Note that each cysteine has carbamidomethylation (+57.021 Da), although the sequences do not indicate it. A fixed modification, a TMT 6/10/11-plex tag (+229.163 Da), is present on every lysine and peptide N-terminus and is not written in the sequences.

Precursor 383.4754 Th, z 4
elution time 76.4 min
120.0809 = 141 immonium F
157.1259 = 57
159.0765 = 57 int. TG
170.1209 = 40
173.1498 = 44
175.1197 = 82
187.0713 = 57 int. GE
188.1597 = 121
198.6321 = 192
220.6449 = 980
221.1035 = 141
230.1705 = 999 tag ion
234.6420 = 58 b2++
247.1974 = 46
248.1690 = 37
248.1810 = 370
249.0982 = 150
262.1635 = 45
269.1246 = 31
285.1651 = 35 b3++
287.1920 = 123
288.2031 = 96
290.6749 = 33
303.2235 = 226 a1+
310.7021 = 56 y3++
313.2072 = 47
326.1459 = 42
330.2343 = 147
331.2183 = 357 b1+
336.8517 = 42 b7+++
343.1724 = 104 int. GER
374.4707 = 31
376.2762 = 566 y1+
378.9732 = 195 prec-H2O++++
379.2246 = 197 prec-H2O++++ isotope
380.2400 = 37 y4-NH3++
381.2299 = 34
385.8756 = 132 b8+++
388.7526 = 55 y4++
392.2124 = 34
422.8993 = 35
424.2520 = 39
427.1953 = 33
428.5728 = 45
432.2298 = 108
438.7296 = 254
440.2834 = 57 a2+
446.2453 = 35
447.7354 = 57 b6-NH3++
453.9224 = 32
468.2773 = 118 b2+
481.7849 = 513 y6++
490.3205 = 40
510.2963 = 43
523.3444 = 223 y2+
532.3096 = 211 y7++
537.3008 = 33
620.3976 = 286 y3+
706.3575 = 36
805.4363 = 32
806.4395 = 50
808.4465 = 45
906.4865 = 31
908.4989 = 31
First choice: THTGERPFK (90%) / THSAERPFK (10%)
Another sequence also explains some of the peaks.
PTMs: only the fixed ones; Calculated monoisotopic mass: 1529.8720 Da; Mass error: +0.3 ppm; Stretches of unproven order: G4-E5

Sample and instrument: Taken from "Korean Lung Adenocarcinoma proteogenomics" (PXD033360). Species: Homo sapiens. Recorded for this sample: material: lung tissue; clinical group: never-smoker lung adenocarcinoma without EGFR or ALK alteration; extract: tryptic peptides, high-pH reversed-phase fraction, global proteome; fraction: 1. Digest: trypsin. Which instrument and fragmentation? Q Exactive and HCD.